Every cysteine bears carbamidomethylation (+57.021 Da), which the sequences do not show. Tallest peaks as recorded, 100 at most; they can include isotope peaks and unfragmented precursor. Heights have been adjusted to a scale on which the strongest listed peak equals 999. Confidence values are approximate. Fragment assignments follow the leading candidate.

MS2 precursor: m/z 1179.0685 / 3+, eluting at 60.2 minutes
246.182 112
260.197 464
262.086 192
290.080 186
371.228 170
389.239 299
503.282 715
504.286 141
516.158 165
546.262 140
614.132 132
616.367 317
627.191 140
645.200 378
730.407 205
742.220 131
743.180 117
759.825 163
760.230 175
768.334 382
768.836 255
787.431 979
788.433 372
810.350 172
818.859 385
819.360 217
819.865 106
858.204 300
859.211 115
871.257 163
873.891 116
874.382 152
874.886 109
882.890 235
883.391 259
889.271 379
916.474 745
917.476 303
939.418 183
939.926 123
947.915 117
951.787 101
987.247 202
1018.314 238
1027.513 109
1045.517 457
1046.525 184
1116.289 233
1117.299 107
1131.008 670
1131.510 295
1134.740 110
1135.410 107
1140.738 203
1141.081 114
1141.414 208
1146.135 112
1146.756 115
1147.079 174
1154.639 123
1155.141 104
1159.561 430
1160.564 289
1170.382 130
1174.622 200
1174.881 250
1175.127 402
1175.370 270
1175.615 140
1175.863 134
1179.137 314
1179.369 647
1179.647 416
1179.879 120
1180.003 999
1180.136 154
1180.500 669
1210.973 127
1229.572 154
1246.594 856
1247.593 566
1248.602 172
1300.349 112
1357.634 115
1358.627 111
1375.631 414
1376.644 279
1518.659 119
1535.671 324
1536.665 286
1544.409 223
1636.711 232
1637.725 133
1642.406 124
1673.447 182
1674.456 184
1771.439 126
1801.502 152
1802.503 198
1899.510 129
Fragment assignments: 260.197 is y2, 262.086 is internal-TC, 290.080 is internal-CE, 371.228 is y3-H2O, 389.239 is y3, 503.282 is y4, 504.286 is y4+i, 516.158 is b5-H3PO4, 614.132 is b5, 616.367 is y5, 645.200 is b6-H3PO4, 730.407 is y6, 743.180 is b6, 759.825 is y13-NH3²⁺, 760.230 is b7-H3PO4, 768.334 is y13²⁺, 768.836 is y13²⁺+i, 787.431 is y7, 788.433 is y7+i, 810.350 is y14-NH3²⁺, 818.859 is y14²⁺, 819.360 is y14²⁺+i, 819.865 is y14²⁺+2i, 858.204 is b7, 859.211 is b7+i, 873.891 is y15-H2O²⁺, 874.382 is y15-NH3²⁺, 874.886 is y15-NH3²⁺+i, 882.890 is y15²⁺, 883.391 is y15²⁺+i, 889.271 is b8-H3PO4, 916.474 is y8, 917.476 is y8+i, 987.247 is b8, 1018.314 is b9-H3PO4, 1027.513 is y9-H2O, 1045.517 is y9, 1046.525 is y9+i, 1116.289 is b9, 1117.299 is b9+i, 1159.561 is y10, 1160.564 is y10+i, 1229.572 is y11-NH3, 1246.594 is y11, 1247.593 is y11+i, 1248.602 is y11+2i, 1300.349 is b11-H3PO4, 1357.634 is y12-H2O, 1358.627 is y12-H2O+i, 1375.631 is y12, 1376.644 is y12+i, 1535.671 is y13, 1536.665 is y13+i, 1544.409 is b13-H3PO4, 1636.711 is y14, 1637.725 is y14+i, 1673.447 is b14-H3PO4, 1674.456 is b14-H3PO4+i, 1771.439 is b14, 1801.502 is b15-H3PO4, 1802.503 is b15-H3PO4+i
Best candidate: SEDS(ph)DEDEES(ph)DDEEQTCESNEEGNLNEIK
Confidence: 90%
Runners-up: S(ph)EDSDEDEES(ph)DDEEQTCESNEEGNLNEIK - 5%
The fragments leave the site open.
Calculated monoisotopic mass: 3534.1822 Da
Share of listed intensity explained: 65%
Backbone bonds with an ion: 19 of 28
Precursor neutral mass: 3534.184 Da
Residues whose order the peaks leave open: S1-D5, S10-E14, I28-K29

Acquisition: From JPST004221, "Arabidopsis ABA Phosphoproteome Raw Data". Sample: Arabidopsis thaliana. The study tracks how the Arabidopsis phosphoproteome responds to abscisic acid over time in shoots and roots. Two-week-old wild-type Col-0 seedlings were treated with 50 µM ABA for 0, 15, 30 and 90 min, with three independent biological replicates per condition. The digest was prepared with trypsin. Data were collected with HCD fragmentation on Q Exactive.